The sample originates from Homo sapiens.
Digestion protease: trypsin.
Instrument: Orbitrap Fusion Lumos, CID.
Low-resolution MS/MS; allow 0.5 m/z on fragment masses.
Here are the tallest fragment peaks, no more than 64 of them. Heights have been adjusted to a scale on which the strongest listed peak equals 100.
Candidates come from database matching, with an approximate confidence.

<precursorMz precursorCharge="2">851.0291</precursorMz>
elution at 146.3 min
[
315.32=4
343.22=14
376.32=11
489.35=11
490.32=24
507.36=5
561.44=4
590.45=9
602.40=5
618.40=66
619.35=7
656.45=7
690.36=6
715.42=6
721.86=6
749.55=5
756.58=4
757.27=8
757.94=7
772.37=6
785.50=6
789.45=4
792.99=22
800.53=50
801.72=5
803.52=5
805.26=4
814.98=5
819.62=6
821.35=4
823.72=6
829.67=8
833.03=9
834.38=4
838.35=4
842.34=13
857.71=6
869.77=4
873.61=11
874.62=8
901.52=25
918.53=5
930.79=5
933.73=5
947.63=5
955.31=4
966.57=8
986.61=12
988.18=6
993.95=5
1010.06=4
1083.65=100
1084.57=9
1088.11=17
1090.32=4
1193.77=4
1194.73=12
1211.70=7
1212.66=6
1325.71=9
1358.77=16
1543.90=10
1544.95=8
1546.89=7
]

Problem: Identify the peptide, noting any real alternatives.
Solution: (tmt)-LFQPWPTLLK(tmt)
Reliability: 99%

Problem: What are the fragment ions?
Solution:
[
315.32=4 [a1]
343.22=14 [b1]
376.32=11 [y1]
489.35=11 [y2]
490.32=24 [b2]
507.36=5 [none]
561.44=4 [none]
590.45=9 [a3]
602.40=5 [y3]
618.40=66 [b3]
619.35=7 [b3 isotope]
656.45=7 [none]
690.36=6 [none]
715.42=6 [b4]
721.86=6 [none]
749.55=5 [none]
756.58=4 [none]
757.27=8 [none]
757.94=7 [none]
772.37=6 [none]
785.50=6 [none]
789.45=4 [none]
792.99=22 [none]
800.53=50 [y5]
801.72=5 [y5 isotope]
803.52=5 [none]
805.26=4 [none]
814.98=5 [none]
819.62=6 [none]
821.35=4 [none]
823.72=6 [none]
829.67=8 [none]
833.03=9 [none]
834.38=4 [none]
838.35=4 [none]
842.34=13 [parent-H2O++]
857.71=6 [none]
869.77=4 [none]
873.61=11 [none]
874.62=8 [none]
901.52=25 [b5]
918.53=5 [none]
930.79=5 [none]
933.73=5 [none]
947.63=5 [none]
955.31=4 [none]
966.57=8 [none]
986.61=12 [y6]
988.18=6 [none]
993.95=5 [none]
1010.06=4 [none]
1083.65=100 [y7]
1084.57=9 [y7 isotope]
1088.11=17 [none]
1090.32=4 [none]
1193.77=4 [y8-H2O]
1194.73=12 [y8-NH3 or b8-H2O]
1211.70=7 [y8]
1212.66=6 [b8]
1325.71=9 [b9]
1358.77=16 [y9]
1543.90=10 [none]
1544.95=8 [none]
1546.89=7 [none]
]

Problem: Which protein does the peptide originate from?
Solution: E3 ubiquitin-protein ligase CBL-C (CBLC, Q9ULV8), residues 217 to 226.

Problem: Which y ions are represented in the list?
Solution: y1, y2, y3, y5, y6, y7, y8 and y9.